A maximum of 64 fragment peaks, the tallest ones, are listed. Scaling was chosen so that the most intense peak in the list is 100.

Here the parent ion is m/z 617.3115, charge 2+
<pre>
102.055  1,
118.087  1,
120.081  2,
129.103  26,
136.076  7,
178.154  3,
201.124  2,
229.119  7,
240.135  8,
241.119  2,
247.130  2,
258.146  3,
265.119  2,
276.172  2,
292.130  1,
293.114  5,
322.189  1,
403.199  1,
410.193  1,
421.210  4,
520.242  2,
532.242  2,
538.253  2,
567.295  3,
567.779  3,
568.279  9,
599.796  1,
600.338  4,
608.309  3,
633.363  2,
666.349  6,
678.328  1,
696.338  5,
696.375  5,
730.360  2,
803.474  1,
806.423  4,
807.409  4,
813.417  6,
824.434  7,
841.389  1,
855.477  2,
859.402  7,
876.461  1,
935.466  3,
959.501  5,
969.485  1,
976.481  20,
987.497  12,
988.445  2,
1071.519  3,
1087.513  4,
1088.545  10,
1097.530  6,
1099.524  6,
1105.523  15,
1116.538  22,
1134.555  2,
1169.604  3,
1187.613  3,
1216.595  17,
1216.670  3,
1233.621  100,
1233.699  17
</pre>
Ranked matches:
- KEYFKQYEV | 0.99
Modified residues: none | Formula: C59H84N12O17 | Mass error: +0.6 ppm | Explained intensity: 68% | Backbone bonds with an ion: 8 of 8 | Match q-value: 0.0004 | Protein: ATPase MORC2 (MORC2, Q9Y6X9) | Location: 948-956 | Protein's organism: Homo sapiens | Measured neutral mass: 1232.608 Da | Order taken from the database: none
What each peak is:
mz,ion
102.06,imm. E
118.09,y1
120.08,imm. F
136.08,imm. Y
229.12,y2-H2O
240.14,b2-H2O
241.12,b2-NH3
247.13,y2
258.15,b2
403.20,b3-H2O
410.19,y3
421.21,b3
520.24,y4-H2O
538.25,y4
567.30,int. YFKQ
568.28,b4
608.31,p-H2O^2
666.35,y5
696.38,b5
806.42,b6-H2O
807.41,b6-NH3
813.42,y6
824.43,b6
959.50,a7
969.49,b7-H2O
976.48,y7
987.50,b7
1087.51,y8-H2O
1088.55,a8
1099.52,b8-NH3
1105.52,y8
1116.54,b8
1233.62,p

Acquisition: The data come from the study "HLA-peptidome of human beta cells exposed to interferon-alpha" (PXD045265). Sample: Homo sapiens. Immunopeptidomics of the human ECN90 beta-cell line, resting or exposed to interferon-alpha, to see how the cytokine changes the HLA class I peptide repertoire. Only interferon-alpha-treated runs are present in this subset, with biological replicates split into odd and even HPLC fractions. Sample details: strain: ECN90 beta-cell line; material: pancreatic beta cells; treatment: interferon-alpha; fraction: even HPLC fractions pool. The analysis was done without digesting the sample with a protease. Spectrometer: Q Exactive HF.